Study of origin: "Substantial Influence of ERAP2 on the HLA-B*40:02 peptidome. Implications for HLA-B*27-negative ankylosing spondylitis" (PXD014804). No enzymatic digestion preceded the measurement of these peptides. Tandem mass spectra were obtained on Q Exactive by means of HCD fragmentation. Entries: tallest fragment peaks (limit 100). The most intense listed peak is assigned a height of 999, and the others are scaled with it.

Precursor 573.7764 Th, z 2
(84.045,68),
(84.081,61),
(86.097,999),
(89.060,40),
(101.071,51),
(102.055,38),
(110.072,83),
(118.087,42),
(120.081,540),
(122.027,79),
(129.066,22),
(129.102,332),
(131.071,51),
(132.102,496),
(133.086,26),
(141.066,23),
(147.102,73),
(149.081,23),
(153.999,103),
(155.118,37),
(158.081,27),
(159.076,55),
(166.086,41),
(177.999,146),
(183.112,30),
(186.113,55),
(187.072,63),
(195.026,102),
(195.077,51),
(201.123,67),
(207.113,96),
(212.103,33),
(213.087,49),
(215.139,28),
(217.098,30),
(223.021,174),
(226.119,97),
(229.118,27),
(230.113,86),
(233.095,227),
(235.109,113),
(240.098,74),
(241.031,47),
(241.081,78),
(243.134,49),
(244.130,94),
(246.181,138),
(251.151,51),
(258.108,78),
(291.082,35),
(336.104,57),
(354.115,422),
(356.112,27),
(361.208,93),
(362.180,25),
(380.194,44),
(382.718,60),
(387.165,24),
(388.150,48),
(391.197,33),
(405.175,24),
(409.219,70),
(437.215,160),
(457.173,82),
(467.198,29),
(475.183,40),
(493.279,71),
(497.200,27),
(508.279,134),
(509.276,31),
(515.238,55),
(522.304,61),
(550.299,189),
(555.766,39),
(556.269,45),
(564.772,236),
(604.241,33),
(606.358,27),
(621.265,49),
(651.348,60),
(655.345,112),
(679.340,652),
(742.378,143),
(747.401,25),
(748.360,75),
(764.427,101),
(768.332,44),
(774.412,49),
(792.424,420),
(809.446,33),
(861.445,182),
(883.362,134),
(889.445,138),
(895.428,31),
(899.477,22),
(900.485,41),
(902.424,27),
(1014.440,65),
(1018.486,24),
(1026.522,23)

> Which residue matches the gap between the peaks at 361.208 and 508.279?
The gap amounts to 147.071; the matching residue is phenylalanine (F) at residue mass 147.068.

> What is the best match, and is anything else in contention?
#1 QEFSFFDKV (prob. 0.99)

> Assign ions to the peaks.
118.09 y_1 +V
246.18 y_2 +K
361.21 y_3 +D
508.28 y_4 +F
655.35 y_5 +F
742.38 y_6 +S
889.45 y_7 +F
1018.49 y_8 +E
258.11 b_2 +QE
405.18 b_3 +F
515.24 b_8²⁺
240.10 b_2-H2O
241.08 b_2-NH3
387.17 b_3-H2O
388.15 b_3-NH3
475.18 b_4-NH3
621.27 b_5-H2O
768.33 b_6-H2O
883.36 b_7-H2O
101.07 a_1
230.11 a_2
564.77 parent-H2O²⁺
391.20 int. FDK
497.20 int. SFFD
84.05 imm. E-H2O
84.08 imm. K-NH3
102.06 imm. E
120.08 imm. F

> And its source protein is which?
Paired amphipathic helix protein Sin3b (SIN3B, O75182), residues 306 to 314.

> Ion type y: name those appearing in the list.
y1, y2, y3, y4, y5, y6, y7 and y8.

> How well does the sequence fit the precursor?
That is an error of -0.9 ppm, since the calculated m/z is 573.7769.

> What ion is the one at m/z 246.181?
m/z 246.181 is assigned as y_2, that is, the last 2 residues (KV), charge 1+.